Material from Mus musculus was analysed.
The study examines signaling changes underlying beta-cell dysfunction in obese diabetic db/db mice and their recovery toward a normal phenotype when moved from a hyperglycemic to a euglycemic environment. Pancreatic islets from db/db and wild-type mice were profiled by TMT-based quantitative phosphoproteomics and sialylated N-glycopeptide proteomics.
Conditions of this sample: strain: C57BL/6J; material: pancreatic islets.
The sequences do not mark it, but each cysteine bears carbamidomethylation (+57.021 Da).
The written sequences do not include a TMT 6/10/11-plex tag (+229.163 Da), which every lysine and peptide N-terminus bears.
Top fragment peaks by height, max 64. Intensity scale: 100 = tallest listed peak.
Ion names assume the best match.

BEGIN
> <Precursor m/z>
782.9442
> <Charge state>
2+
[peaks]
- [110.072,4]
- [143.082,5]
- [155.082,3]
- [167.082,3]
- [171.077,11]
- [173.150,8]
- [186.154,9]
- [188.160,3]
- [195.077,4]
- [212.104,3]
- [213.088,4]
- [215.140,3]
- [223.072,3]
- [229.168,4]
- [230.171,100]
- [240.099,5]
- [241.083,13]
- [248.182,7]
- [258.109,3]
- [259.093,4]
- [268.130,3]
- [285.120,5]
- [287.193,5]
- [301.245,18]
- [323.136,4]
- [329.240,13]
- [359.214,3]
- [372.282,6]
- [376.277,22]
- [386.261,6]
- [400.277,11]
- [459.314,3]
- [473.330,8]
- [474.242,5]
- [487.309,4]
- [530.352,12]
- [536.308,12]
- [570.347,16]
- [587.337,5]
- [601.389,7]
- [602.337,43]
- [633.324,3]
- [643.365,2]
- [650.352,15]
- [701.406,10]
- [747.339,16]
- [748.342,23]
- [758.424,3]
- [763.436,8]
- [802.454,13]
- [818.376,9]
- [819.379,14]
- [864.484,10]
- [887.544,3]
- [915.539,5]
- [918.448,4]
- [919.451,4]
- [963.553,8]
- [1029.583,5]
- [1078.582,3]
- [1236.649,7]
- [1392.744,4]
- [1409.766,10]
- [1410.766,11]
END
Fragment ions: 376.277: y_1 +K, 536.308: y_2 +C, 650.352: y_3 +N, 763.436: y_4 +L, 864.484: y_5 +T, 963.553: y_6 +V, 602.337: b_4, 701.406: b_5 +V, 802.454: b_6 +T, 915.539: b_7 +L, 1029.583: b_8 +N, 633.324: y_3-NH3, 887.544: a_7, 230.171: intact tag
Leading candidate: SGEVVTLNCK
Certainty: 99%
Modified residues: only the fixed ones; Chemical formula: C61[13C]8H119N15[15N]2O21S; Theoretical neutral mass: 1563.8696 Da; Intensity explained: 43%; Neutral mass: 1563.874 Da